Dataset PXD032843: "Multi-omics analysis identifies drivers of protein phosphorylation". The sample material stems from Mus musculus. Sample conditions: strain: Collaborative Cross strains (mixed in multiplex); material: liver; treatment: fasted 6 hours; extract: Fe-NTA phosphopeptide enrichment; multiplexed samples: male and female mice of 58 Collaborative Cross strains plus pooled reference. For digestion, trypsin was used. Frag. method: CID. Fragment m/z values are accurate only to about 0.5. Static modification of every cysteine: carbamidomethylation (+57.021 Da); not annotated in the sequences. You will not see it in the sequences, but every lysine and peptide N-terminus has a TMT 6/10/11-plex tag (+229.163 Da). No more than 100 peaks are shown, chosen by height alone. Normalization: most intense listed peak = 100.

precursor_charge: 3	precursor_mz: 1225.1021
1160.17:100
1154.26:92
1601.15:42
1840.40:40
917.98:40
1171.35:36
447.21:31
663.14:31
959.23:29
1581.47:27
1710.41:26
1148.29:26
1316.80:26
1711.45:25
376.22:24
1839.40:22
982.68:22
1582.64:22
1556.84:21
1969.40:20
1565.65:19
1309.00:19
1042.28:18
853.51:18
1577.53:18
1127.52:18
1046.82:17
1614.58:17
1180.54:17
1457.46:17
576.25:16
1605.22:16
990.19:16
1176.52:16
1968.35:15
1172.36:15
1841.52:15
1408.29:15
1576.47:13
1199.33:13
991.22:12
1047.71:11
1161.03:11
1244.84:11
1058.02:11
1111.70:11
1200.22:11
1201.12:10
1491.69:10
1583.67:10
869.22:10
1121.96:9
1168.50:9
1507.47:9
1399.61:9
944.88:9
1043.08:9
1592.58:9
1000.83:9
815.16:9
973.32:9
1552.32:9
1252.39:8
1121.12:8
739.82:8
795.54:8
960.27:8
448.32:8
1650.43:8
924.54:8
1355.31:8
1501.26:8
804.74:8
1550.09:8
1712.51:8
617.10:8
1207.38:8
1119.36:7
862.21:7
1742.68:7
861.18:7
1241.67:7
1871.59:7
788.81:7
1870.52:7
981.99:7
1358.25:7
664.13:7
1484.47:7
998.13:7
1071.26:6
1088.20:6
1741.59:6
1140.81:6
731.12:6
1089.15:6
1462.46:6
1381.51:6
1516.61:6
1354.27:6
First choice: EEES[Phospho]EEES[Phospho]NEEEEEDDEEES[Phospho]ESEAK - 0.75; or EEES[Phospho]EEES[Phospho]NEEEEEDDEEESES[Phospho]EAK - 0.20
The doubt is over which residue is modified.
Protein match: SWI/SNF-related matrix-associated actin-dependent regulator of chromatin subfamily A member 2 (Smarca2, Q6DIC0)
Species: Mus musculus
Labelled peaks for the first candidate: 376.22 is y1; 447.21 is y2; 448.32 is y2 iso1; 576.25 is y3; 617.10 is b3; 663.14 is y4; 664.13 is y4 iso1; 731.12 is y10++; 739.82 is y11-H3PO4++; 788.81 is y11++; 804.74 is y12-H3PO4++; 853.51 is y12++; 917.98 is y13++; 959.23 is y6; 960.27 is y6 iso1; 973.32 is y14-H2O++; 982.68 is y14++; 1042.28 is b6; 1046.82 is y15++; 1058.02 is b15-H3PO4++; 1071.26 is y7-NH3; 1111.70 is y16++; 1168.50 is y17++; 1171.35 is b7; 1172.36 is b7 iso1; 1199.33 is y8-H2O; 1200.22 is y8-H2O iso1; 1244.84 is b18-H3PO4++; 1252.39 is y18++; 1309.00 is b19-H3PO4++; 1316.80 is y19++; 1354.27 is b9-H3PO4; 1576.47 is y11; 1581.47 is b10; 1582.64 is b10 iso1; 1710.41 is b11; 1711.45 is b11 iso1; 1741.59 is b12-H3PO4; 1742.68 is b12-H3PO4 iso1; 1839.40 is b12; 1870.52 is b13-H3PO4; 1871.59 is b13-H3PO4 iso1